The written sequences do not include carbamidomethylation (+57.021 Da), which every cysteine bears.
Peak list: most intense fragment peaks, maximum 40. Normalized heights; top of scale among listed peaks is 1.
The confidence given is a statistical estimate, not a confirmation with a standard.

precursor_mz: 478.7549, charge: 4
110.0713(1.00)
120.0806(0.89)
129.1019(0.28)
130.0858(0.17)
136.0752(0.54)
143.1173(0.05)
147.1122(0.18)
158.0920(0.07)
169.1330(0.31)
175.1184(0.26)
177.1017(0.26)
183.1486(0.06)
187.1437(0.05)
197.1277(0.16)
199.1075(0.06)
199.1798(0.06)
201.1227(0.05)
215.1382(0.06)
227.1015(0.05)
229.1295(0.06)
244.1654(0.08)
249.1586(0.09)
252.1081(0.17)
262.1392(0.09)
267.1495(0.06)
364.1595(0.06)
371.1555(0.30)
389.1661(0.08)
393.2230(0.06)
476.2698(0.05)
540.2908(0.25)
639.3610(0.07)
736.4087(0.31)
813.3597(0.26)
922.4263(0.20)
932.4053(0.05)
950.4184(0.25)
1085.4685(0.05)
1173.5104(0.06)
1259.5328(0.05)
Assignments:
y1	175.1184
y3	393.2230
y4	540.2908
y5	639.3610
y6	736.4087
b2	252.1081
b3	389.1661
b7	813.3597
b8	950.4184
y1-NH3	158.0920
y2-NH3	229.1295
y4-NH3^2	262.1392
b3-H2O	371.1555
b8-H2O	932.4053
a8	922.4263
PV-CO internal	169.1330
PV internal	197.1277
PT internal	199.1075
PE internal	227.1015
PEH internal	364.1595
imm H	110.0713
imm F	120.0806
Interpretation: HNHPTPEHLLPVFFAR
Confidence in the match: secure
Theoretical neutral mass: 1910.9904 Da; Precursor error: +0.1 ppm; Bonds covered: 9 of 15; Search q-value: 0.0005; Precursor neutral mass: 1910.990 Da; Order not shown by the fragments: H1-N2, P4-E7, F14-A15

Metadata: The protease here was trypsin. The mass spectrometer was Q Exactive. Fragments with a clear isotope pattern were recalculated as singly charged ions.